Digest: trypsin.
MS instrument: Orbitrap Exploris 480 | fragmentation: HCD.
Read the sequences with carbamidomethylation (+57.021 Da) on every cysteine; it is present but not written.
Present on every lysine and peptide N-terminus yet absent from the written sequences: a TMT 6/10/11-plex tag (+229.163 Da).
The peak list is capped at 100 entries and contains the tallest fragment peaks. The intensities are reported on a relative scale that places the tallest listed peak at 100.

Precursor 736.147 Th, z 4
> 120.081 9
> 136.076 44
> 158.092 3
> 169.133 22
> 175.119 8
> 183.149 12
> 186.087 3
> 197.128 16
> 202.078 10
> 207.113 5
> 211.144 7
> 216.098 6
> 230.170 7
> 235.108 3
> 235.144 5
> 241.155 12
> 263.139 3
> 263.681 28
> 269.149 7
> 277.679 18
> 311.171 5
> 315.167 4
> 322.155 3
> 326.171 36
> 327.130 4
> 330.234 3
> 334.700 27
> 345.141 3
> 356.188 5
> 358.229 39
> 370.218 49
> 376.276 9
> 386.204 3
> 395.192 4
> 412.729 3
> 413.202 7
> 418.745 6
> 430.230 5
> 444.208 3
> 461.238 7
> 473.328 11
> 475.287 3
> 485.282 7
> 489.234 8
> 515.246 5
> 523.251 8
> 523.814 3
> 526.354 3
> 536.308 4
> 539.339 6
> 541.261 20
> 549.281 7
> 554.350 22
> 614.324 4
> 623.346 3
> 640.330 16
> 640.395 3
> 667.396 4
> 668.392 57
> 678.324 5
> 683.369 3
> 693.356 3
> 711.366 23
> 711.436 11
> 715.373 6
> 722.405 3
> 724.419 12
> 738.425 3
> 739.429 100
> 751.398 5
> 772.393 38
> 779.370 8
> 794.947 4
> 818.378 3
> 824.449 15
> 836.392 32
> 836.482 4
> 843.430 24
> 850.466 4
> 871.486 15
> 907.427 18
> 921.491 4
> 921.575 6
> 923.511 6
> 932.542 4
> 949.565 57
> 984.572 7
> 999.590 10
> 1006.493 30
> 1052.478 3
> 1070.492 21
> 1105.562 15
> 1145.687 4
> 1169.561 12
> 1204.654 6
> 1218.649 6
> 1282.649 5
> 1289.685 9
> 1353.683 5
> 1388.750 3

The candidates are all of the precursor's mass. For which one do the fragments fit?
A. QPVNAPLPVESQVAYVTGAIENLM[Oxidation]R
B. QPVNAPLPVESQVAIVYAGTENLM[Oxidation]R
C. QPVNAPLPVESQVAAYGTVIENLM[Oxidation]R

B, i.e. QPVNAPLPVESQVAIVYAGTENLM[Oxidation]R.

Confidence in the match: very strong
Ions assigned: y1+ +R (175.119) | y2+ +M[Oxidation] (322.155) | y4+ +NL (549.281) | y5+ +E (678.324) | y6+ +T (779.370) | y7+ +G (836.392) | y8+ +A (907.427) | y9+ +Y (1070.492) | y10+ +V (1169.561) | y11+ +I (1282.649) | y12+ +A (1353.683) | b1+ +Q (358.229) | b3+ +PV (554.350) | b4+ +N (668.392) | b5+ +A (739.429) | b6+ +P (836.482) | b7+ +L (949.565) | b9+ +PV (1145.687) | y1-NH3+ (158.092) | y4-CH4SO+ (485.282) | y5-CH4SO+ (614.324) | y6-CH4SO+ (715.373) | y7-CH4SO+ (772.393) | y7-H2O+ (818.378) | y8-CH4SO+ (843.430) | y9-CH4SO+ (1006.493) | y9-H2O+ (1052.478) | y10-CH4SO+ (1105.562) | y11-CH4SO+ (1218.649) | y12-CH4SO+ (1289.685) | y13-CH4SO+ (1388.750) | b5-NH3+ (722.405) | b7-NH3+ (932.542) | a1+ (330.234) | a3+ (526.354) | a4+ (640.395) | a5+ (711.436) | a7+ (921.575) | int PVN (311.171) | int SQV (315.167) | int PVE (326.171) | int ESQ-H2O (327.130) | int ESQ (345.141) | int SQVA (386.204) | int PVES (413.202) | int VESQ (444.208) | int PLPVE (536.308) | int PVESQ (541.261) | int PVESQV (640.330) | Imm-Y (136.076) | whole tag (230.170)